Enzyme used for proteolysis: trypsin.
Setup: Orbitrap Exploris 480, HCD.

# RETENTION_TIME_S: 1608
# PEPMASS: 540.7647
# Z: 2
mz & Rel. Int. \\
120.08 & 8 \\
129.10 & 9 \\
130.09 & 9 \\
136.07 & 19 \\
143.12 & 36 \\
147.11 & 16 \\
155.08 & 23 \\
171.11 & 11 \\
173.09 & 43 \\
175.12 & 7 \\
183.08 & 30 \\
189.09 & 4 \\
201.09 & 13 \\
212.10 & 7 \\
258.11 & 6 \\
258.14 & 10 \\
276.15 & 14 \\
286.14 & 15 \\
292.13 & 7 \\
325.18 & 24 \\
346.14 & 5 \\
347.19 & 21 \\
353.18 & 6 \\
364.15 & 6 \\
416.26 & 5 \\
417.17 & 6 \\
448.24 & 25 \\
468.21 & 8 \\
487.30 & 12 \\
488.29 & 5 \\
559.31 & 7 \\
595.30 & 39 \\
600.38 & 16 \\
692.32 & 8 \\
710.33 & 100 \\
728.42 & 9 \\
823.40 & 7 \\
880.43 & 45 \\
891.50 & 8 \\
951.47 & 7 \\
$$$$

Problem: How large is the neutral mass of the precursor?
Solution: (m/z − 1.00728) × 2 = 1079.515 Da.

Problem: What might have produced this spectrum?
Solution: EAGLDFTAEK
Chance of being right: 0.99

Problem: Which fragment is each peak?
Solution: immonium F = 120.08; y1-H2O = 129.10; y1-NH3 = 130.09; internal-GL-CO = 143.12; y1 = 147.11; internal-GL = 171.11; a2 = 173.09; b2-H2O = 183.08; b2 = 201.09; b3 = 258.11; y2-H2O = 258.14; y2 = 276.15; internal-GLD = 286.14; internal-DFT-H2O = 346.14; y3 = 347.19; b4-H2O = 353.18; internal-DFT = 364.15; y4 = 448.24; b5-H2O = 468.21; y5 = 595.30; y6-H2O = 692.32; y6 = 710.33; y8 = 880.43; y9 = 951.47
Probably mixed in: STYQLALQR [z=2] - y1 = 175.12; b2 = 189.09; y3 = 416.26; y4 = 487.30; y5 = 600.38; y7 = 891.50